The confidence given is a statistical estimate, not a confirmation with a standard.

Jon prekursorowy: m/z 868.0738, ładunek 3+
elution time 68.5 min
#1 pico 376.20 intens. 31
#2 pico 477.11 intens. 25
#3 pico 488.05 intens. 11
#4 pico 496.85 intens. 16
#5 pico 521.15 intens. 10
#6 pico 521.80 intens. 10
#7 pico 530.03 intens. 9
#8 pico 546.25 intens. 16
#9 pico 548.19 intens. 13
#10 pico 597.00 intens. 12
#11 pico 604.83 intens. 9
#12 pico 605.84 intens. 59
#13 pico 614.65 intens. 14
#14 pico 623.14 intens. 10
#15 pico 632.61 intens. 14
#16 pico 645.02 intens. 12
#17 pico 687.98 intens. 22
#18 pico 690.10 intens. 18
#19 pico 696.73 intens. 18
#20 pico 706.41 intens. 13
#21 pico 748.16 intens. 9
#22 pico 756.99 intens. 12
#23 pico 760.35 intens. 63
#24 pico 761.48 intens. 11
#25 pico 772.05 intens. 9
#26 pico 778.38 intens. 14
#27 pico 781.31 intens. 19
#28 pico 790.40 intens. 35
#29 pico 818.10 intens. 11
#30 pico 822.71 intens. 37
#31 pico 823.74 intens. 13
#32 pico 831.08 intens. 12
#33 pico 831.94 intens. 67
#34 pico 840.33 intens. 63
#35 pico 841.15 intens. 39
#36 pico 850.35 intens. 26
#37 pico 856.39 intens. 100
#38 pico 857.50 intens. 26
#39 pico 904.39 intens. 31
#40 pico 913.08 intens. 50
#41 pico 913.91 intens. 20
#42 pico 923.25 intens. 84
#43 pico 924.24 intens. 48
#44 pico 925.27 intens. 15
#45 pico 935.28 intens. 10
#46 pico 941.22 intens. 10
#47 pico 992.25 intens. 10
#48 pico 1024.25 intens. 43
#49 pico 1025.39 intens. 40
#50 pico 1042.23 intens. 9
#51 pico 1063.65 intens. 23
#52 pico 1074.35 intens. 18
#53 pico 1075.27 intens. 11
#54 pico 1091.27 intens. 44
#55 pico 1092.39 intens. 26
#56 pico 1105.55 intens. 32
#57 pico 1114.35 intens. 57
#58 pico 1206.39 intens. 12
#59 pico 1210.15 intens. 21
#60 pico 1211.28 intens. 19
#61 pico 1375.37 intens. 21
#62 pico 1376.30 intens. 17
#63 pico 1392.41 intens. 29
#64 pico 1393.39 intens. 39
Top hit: no confident match

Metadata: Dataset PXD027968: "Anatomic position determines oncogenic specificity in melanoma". The material is from Homo sapiens. Experimental condition: strain: WM3918; material: melanoma cells; genotype: CRKL overexpression; extract: anti-V5 immunoprecipitation; multiplexed groups: V5-tagged CRKL bait (6 replicates) and untagged CRKL control (5 replicates). Digest: trypsin. The instrument in this experiment was Orbitrap Fusion Lumos; ions were fragmented by CID. Fragment tolerance: 0.5 m/z.